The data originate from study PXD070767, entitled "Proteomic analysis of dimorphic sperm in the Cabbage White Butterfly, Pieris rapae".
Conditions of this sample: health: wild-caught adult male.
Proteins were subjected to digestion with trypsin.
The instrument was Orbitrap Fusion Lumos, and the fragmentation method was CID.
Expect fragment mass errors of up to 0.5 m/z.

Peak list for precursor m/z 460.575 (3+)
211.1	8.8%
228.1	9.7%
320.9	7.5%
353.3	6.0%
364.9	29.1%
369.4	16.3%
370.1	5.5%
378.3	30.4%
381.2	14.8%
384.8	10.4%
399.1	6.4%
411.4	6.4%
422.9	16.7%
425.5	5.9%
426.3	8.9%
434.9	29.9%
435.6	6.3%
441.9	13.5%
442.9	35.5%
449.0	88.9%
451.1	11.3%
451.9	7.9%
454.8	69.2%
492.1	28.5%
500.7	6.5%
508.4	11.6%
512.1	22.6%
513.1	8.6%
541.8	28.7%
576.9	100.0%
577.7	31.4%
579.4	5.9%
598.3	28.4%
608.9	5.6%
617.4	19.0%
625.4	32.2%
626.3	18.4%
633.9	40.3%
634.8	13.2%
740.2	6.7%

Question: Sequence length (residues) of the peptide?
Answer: Number of residues: 11.

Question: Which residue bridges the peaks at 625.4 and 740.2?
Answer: Peak-to-peak difference 114.8; matches aspartate (D), residue mass 115.0.

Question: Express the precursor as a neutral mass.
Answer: 1378.703 Da [(m/z − 1.00728) × 3].

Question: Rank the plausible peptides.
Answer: LNHKFDLMYAK, probability 0.99

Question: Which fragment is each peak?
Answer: b2-NH3+ 211.1; b2+ 228.1; b5++ 320.9; b6-H2O++ 369.4; b6++ 378.3; y3+ 381.2; b7++ 434.9; p-H2O+++ 454.8; y8++ 508.4; y4+ 512.1; y4+ M+1 513.1; y9++ 576.9; b10++ 617.4; y5+ 625.4; y10++ 633.9; y6+ 740.2

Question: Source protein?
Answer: Tubulin alpha chain (PIBRA_LOCUS14161, A0A9P0U120, Pieris brassicae), residues 391 to 401.